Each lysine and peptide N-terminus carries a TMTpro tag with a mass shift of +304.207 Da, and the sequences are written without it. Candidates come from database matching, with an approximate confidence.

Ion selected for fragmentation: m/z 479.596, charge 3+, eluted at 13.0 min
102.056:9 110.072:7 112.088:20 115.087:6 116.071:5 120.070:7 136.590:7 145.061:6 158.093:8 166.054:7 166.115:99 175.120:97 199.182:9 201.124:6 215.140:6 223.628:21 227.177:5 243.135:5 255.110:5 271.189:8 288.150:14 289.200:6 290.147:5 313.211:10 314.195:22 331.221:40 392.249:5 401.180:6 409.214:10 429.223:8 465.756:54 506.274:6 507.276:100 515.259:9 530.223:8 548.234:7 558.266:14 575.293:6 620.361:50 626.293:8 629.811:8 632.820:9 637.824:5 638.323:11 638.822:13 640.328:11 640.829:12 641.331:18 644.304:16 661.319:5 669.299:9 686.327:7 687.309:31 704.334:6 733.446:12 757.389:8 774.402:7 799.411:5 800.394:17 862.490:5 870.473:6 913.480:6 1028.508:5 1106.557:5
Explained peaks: {"175.120": "y1", "331.221": "y2", "166.115": "y2(2+)", "223.628": "y3(2+)", "575.293": "y4", "288.150": "y4(2+)", "704.334": "y5", "409.214": "y6(2+)", "465.756": "y7(2+)", "392.249": "b1", "507.276": "b2", "620.361": "b3", "733.446": "b4", "862.490": "b5", "1106.557": "b7", "158.093": "y1-NH3", "313.211": "y2-H2O", "314.195": "y2-NH3", "429.223": "y3-NH3", "558.266": "y4-NH3", "686.327": "y5-H2O", "687.309": "y5-NH3", "799.411": "y6-H2O", "800.394": "y6-NH3", "913.480": "y7-NH3", "1028.508": "y8-NH3", "199.182": "int LL-CO", "215.140": "int LE-CO", "227.177": "int LL", "243.135": "int LE", "401.180": "int EDR", "530.223": "int EEDR", "102.056": "immonium E", "112.088": "immonium R-NH3"}
Call: SDLLEEDRR
Assignment confidence: firm
Calculated mass: 1435.7592 Da
Explained intensity: 75%
Bonds covered: 8 of 8
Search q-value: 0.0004
Source protein: Ras-related protein Rab-24 (Rab24, P35290)
Position in protein: 122-130
Observed mass: 1435.766 Da
Order not fixed by the main ion series: none

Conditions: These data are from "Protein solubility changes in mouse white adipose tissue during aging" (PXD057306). Species of origin: Mus musculus. The study examines how protein solubility (the insoluble proteome) changes in mouse white adipose tissue with aging. Soluble and insoluble tissue fractions were labeled with 18-plex TMT, pooled into one mix, and analyzed as a series of basic pH reverse phase fractions. Conditions of this sample: run type: fraction series; material: white adipose tissue; fraction: basic pH reverse phase fraction 12. Peptides were produced with trypsin as the protease. Mass spectrometer Q Exactive HF, fragmentation HCD.